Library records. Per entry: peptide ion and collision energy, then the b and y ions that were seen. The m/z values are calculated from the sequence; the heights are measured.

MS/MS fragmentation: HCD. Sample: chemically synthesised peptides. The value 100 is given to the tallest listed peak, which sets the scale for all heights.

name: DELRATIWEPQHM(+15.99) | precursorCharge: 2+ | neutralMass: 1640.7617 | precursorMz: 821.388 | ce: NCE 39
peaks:
1339.664 (22) (b11)
1211.605 (3) (b10)
1114.553 (84) (b9)
985.510 (41) (b8)
799.431 (42) (b7)
738.865 (2) (b12++)
686.347 (17) (b6)
585.299 (6) (b5)
557.780 (2) (b9++)
528.224 (25) (y4)
514.262 (20) (b4)
493.259 (2) (b8++)
431.171 (2) (y3)
358.161 (7) (b3)
303.112 (100) (y2)
245.077 (23) (b2)
166.053 (25) (y1)
$$$$

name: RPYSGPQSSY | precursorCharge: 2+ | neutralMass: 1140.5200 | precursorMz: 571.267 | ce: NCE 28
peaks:
960.453 (42) (b9)
888.373 (2) (y8)
873.421 (67) (b8)
786.389 (100) (b7)
725.310 (3) (y7)
658.331 (3) (b6)
638.278 (3) (y6)
581.257 (6) (y5)
561.278 (32) (b5)
504.257 (10) (b4)
480.730 (9) (b9++)
437.214 (31) (b8++)
417.224 (13) (b3)
393.698 (36) (b7++)
356.145 (22) (y3)
329.669 (6) (b6++)
269.113 (60) (y2)
254.161 (10) (b2)
182.081 (59) (y1)
$$$$

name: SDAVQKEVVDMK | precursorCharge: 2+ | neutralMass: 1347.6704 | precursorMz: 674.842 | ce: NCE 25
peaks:
1202.572 (8) (b11)
1146.619 (2) (y10)
1075.582 (8) (y9)
1071.532 (74) (b10)
976.513 (31) (y8)
956.505 (14) (b9)
857.436 (12) (b8)
848.455 (26) (y7)
758.368 (10) (b7)
720.360 (14) (y6)
631.326 (7) (y11++)
629.325 (2) (b6)
591.317 (6) (y5)
573.813 (74) (y10++)
538.294 (15) (y9++)
501.230 (7) (b5)
492.249 (9) (y4)
488.760 (6) (y8++)
393.180 (20) (y3)
373.172 (15) (b4)
278.153 (100) (y2)
274.103 (32) (b3)
203.066 (5) (b2)
147.113 (14) (y1)
$$$$

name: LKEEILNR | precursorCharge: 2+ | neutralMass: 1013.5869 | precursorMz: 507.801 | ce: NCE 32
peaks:
901.510 (5) (y7)
773.415 (100) (y6)
644.373 (25) (y5)
613.356 (1) (b5)
515.330 (13) (y4)
500.271 (2) (b4)
451.259 (37) (y7++)
402.246 (10) (y3)
371.229 (7) (b3)
289.162 (3) (y2)
242.186 (12) (b2)
175.119 (5) (y1)
$$$$

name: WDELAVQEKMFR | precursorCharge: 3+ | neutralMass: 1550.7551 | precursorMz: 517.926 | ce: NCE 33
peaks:
1121.614 (5) (y9)
1008.530 (46) (y8)
937.492 (54) (y7)
838.424 (82) (y6)
710.365 (73) (y5)
683.345 (87) (y11++)
625.832 (61) (y10++)
581.323 (51) (y4)
561.310 (77) (y9++)
504.768 (100) (y8++)
469.250 (57) (y7++)
453.228 (53) (y3)
431.156 (8) (b3)
419.716 (20) (y6++)
322.187 (23) (y2)
302.114 (21) (b2)
291.165 (5) (y4++)
175.119 (49) (y1)
$$$$

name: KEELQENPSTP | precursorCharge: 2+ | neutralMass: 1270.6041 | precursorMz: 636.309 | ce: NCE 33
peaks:
1156.548 (9) (b10)
1055.500 (6) (b9)
968.468 (2) (b8)
871.416 (36) (b7)
757.373 (16) (b6)
628.330 (11) (b5)
500.271 (9) (b4)
484.738 (1) (b8++)
436.211 (6) (b7++)
401.203 (5) (y4)
387.187 (5) (b3)
379.190 (2) (b6++)
314.669 (2) (b5++)
258.145 (4) (b2)
217.118 (30) (y2)
116.071 (100) (y1)
$$$$

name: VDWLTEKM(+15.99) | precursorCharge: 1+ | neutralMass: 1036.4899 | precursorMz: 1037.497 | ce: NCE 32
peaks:
938.429 (3) (y7)
872.451 (6) (b7)
823.402 (26) (y6)
744.356 (17) (b6)
637.323 (14) (y5)
615.314 (25) (b5)
524.238 (54) (y4)
514.266 (28) (b4)
423.191 (26) (y3)
401.182 (100) (b3)
294.148 (86) (y2)
215.103 (4) (b2)
166.053 (9) (y1)
$$$$

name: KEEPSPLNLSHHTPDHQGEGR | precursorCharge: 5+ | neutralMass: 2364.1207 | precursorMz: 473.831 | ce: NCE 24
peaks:
996.449 (1) (y9)
895.402 (3) (y8)
849.409 (1) (y15++)
792.867 (8) (y14++)
781.409 (2) (b7)
735.845 (3) (y13++)
683.322 (4) (y6)
679.303 (13) (y12++)
668.325 (1) (b6)
635.787 (5) (y11++)
627.970 (4) (y17+++)
598.959 (99) (y16+++)
571.272 (56) (b5)
566.608 (35) (y15+++)
561.609 (2) (b15+++)
546.263 (5) (y5)
528.914 (100) (y14+++)
498.728 (7) (y9++)
490.899 (13) (y13+++)
484.240 (11) (b4)
453.205 (11) (y12+++)
448.204 (10) (y8++)
424.194 (3) (y11+++)
418.204 (10) (y4)
387.187 (22) (b3)
378.508 (4) (y10+++)
342.165 (9) (y6++)
334.666 (7) (b6++)
286.140 (8) (b5++)
273.635 (1) (y5++)
258.145 (2) (b2)
242.624 (2) (b4++)
232.140 (5) (y2)
$$$$